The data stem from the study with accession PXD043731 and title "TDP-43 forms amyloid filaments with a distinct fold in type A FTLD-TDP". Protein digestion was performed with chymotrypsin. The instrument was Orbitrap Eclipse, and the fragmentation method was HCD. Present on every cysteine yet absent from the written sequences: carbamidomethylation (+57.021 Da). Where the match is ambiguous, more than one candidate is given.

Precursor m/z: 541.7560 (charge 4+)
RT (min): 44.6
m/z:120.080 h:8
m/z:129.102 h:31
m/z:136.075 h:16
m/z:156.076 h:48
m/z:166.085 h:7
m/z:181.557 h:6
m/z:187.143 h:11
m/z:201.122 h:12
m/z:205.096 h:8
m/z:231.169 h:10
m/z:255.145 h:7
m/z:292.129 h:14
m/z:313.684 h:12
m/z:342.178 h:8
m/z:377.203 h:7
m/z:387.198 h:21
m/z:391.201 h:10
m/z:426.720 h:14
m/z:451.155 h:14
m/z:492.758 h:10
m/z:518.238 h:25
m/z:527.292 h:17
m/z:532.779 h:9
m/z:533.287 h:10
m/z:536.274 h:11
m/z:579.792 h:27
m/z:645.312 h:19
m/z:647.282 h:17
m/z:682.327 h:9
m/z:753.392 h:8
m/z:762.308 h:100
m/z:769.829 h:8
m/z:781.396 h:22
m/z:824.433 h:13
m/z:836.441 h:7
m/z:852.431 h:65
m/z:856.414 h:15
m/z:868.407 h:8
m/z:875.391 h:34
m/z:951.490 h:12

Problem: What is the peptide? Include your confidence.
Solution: RTEMEDLMSSKDDVGKSVH
Chance of being right: 99%

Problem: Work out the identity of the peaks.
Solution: y1 = 156.076 | y2 = 255.145 | y6²⁺ = 313.684 | y3 = 342.178 | b3 = 387.198 | y9²⁺ = 492.758 | b4 = 518.238 | y5 = 527.292 | y10²⁺ = 536.274 | y11²⁺ = 579.792 | y12²⁺ = 645.312 | b5 = 647.282 | b6 = 762.308 | b13²⁺ = 769.829 | y8 = 856.414 | b7 = 875.391

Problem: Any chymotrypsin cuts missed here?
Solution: The chain stayed uncut after L7, which makes 1.

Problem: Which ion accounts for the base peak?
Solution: m/z 762.308 = b6; the first 6 residues (RTEMED), charge 1+.

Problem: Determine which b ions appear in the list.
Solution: b3, b4, b5, b6, b7 and b13.